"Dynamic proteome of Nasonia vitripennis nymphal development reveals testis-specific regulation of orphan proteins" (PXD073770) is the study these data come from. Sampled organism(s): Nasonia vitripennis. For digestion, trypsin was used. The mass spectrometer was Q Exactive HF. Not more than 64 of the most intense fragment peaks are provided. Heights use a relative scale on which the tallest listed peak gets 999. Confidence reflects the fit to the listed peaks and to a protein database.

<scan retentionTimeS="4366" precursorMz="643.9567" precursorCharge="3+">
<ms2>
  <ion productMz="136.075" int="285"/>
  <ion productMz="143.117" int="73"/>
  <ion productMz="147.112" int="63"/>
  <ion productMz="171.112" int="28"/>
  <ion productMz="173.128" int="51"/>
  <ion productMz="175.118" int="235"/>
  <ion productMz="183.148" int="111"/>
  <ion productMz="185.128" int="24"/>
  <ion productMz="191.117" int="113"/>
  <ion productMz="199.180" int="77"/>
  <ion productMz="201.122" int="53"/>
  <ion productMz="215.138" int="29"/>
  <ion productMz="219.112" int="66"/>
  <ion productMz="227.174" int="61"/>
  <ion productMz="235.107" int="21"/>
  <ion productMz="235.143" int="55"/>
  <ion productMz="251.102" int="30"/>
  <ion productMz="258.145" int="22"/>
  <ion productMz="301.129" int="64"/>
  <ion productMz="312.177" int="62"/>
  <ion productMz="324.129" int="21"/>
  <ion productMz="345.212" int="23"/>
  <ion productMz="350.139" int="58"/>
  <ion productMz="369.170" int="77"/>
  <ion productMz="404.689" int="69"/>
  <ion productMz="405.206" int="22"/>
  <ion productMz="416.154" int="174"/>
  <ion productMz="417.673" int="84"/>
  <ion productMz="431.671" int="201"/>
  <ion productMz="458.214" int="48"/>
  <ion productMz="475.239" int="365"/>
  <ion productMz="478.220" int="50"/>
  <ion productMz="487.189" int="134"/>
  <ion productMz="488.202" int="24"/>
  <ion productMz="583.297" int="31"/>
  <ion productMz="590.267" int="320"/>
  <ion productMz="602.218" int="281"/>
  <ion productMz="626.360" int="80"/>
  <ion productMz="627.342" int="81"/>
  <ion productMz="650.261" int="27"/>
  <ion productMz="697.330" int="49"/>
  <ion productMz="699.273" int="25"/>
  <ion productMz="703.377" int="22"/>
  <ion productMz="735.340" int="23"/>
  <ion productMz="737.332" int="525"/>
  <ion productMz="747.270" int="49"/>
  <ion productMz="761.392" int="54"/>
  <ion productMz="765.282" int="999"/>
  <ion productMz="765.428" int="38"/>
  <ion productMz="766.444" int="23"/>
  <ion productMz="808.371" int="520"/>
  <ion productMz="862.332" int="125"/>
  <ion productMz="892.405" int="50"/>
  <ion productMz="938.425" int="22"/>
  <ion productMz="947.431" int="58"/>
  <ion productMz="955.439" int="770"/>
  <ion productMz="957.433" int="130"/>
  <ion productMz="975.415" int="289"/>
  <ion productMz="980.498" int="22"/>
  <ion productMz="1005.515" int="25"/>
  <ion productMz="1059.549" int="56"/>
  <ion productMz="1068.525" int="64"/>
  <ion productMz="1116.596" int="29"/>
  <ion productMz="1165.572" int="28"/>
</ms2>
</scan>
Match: DYHADYPIFAFDYHR (0.99)
Mass error: +0.0 ppm | Intensity explained: 78% | Backbone bonds with an ion: 12 of 14 | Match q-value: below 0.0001 | Protein match: Uncharacterized protein (107980893, A0A7M7IQM1) | Protein's organism: Nasonia vitripennis | Precursor neutral mass: 1928.848 Da
Assignments:
- b6, 765.282
- y7, 955.439
- y5, 737.332
- y6, 808.371
- y3, 475.239
- y4, 590.267
- b8, 975.415
- Imm-Y, 136.075
- b5, 602.218
- y1, 175.118
- b7(2+), 431.671
- b3, 416.154
- b4, 487.189
- b7, 862.332
- internal-FA-CO, 191.117
- y5(2+), 369.170
- y6(2+), 404.689
- internal-FA, 219.112
- internal-YH, 301.129
- y8, 1068.525
- y2, 312.177
- y7(2+), 478.220
- b6-H2O, 747.270
- y3-NH3, 458.214
- y9(2+), 583.297
- a2, 251.102
- y9, 1165.572
- internal-HAD, 324.129